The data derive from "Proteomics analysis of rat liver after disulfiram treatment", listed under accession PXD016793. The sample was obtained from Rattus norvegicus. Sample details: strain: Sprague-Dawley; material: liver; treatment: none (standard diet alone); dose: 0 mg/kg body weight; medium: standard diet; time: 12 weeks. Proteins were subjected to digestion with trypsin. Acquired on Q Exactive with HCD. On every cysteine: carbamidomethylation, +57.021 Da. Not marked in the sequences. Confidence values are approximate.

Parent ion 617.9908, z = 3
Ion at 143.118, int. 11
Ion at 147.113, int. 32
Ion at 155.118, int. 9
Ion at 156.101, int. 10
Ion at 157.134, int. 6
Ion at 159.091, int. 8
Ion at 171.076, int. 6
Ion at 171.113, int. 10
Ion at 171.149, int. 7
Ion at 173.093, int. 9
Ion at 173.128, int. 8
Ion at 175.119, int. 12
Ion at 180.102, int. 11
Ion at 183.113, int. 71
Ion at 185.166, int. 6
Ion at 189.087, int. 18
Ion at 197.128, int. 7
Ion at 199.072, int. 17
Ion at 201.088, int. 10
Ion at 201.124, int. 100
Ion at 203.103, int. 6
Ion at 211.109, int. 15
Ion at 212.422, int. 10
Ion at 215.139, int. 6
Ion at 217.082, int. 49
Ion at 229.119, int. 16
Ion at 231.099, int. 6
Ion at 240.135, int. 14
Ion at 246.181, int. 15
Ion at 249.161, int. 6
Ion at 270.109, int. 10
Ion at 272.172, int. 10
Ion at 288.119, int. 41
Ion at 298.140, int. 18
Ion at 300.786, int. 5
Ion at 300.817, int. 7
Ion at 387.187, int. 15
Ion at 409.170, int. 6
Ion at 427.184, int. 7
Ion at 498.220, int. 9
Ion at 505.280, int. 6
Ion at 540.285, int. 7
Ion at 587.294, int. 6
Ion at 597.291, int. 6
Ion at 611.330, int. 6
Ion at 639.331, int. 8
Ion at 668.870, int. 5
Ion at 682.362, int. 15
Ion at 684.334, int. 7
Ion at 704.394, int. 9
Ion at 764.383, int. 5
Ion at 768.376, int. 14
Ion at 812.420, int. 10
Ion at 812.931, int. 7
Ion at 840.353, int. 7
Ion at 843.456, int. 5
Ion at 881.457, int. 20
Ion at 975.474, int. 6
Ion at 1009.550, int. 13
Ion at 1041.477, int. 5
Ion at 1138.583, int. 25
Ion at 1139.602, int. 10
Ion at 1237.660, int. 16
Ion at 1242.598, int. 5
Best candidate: EVSEAVVEKLETEYVK
ID confidence: 0.99
Modifications: none | Calculated monoisotopic mass: 1850.9513 Da | Intensity explained: 47% | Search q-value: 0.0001 | Protein's organism: Rattus norvegicus | Order not fixed by the main ion series: E1-V2, S3-E4, T12-Y14
Labelled peaks: 201.12 a2, 288.12 int SEA, 147.11 y1, 1138.58 y9, 881.46 y7, 298.14 b3-H2O, 1237.66 y10, 229.12 b2, 246.18 y2, 211.11 b2-H2O, 387.19 int VSEA, 768.38 y6, 1009.55 y8, 812.42 y14++, 270.11 int SEA-H2O, 704.39 y12++, 498.22 b5-H2O, 639.33 y5, 427.18 b4-H2O, 505.28 y8++, 597.29 b6-H2O, 668.87 y11++